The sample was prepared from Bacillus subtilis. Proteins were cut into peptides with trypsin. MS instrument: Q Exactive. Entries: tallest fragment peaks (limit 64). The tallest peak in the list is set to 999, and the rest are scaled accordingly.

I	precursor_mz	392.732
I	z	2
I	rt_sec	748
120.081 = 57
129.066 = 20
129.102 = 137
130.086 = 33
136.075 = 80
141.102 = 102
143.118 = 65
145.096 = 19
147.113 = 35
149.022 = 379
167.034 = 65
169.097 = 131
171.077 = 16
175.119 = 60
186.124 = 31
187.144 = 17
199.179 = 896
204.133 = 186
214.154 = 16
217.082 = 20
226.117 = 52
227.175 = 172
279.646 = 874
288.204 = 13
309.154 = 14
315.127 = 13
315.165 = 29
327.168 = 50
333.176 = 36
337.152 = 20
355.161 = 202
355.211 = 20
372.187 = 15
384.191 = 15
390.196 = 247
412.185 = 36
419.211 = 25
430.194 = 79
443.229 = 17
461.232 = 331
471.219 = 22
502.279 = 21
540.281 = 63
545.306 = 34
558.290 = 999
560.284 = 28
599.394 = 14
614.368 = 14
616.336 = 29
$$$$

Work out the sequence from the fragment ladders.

The neutral mass is 783.449 Da for the 2+ precursor at m/z 392.732.

Take water plus a proton (19.018) as the start and read the y series from the C-terminus:
y1 147.113: +128.095 = K
y2 204.133: +57.020 = G
y3 333.176: +129.043 = E
y4 390.196: +57.020 = G
y5 461.232: +71.036 = A
y6 558.290: +97.058 = P
What remains between the final y ion and the whole peptide (MH+)? 226.17 = a mass that would fit L/I + L/I

Sequence with mass gaps: [226.17 Da]PAGEGK.

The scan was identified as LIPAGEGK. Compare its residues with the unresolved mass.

226.17 Da is LI, whose residues add up to 226.168.
Total: 783.449 Da calculated, 783.449 Da from the precursor.

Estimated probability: 99%
Fragment matches: 129.066: internal AG, 129.102: y1-H2O+, 130.086: y1-NH3+, 141.102: internal PA-CO, 147.113: y1+, 169.097: internal PA, 186.124: y2-H2O+, 199.179: a2+, 204.133: y2+, 226.117: internal PAG, 227.175: b2+, 279.646: y6++, 315.127: internal AGEG, 315.165: y3-H2O+, 333.176: y3+, 355.161: internal PAGE, 372.187: y4-H2O+, 390.196: y4+, 412.185: internal PAGEG, 443.229: y5-H2O+, 461.232: y5+, 540.281: y6-H2O+, 558.290: y6+